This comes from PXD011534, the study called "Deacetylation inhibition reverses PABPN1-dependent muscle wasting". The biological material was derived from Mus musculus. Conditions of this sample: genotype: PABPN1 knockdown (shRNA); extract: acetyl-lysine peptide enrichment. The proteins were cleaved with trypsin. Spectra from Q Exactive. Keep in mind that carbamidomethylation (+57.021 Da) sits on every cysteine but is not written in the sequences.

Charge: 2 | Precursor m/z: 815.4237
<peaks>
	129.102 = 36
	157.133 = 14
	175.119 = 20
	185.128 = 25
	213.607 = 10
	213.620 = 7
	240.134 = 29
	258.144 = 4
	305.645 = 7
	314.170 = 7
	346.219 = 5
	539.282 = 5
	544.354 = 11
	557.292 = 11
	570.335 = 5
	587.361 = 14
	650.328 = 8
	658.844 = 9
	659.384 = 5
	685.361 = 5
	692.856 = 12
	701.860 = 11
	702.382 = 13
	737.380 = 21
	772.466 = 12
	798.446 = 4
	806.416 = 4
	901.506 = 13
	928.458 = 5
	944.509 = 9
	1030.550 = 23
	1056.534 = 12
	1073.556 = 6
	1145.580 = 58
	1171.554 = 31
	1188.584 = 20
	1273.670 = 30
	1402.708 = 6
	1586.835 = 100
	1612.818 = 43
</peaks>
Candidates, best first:
1. IAEKDEEIDQLK[+43.0058]R	very likely, 90%
Calculated monoisotopic mass: 1628.8370 Da
Stretches of unproven order: I1-A2, E7-I8
Identified fragments: a2 = 157.13; y1 = 175.12; b2 = 185.13; b3 = 314.17; y2 = 346.22; b5-H2O = 539.28; b5 = 557.29; y4-NH3 = 570.34; y4 = 587.36; y10-NH3++ = 650.33; y10++ = 658.84; y5-NH3 = 685.36; y5 = 702.38; y6-NH3 = 798.45; prec-H2O++ = 806.42; b8 = 928.46; y7 = 944.51; y8-NH3 = 1056.53; y8 = 1073.56; b10 = 1171.55; y9 = 1188.58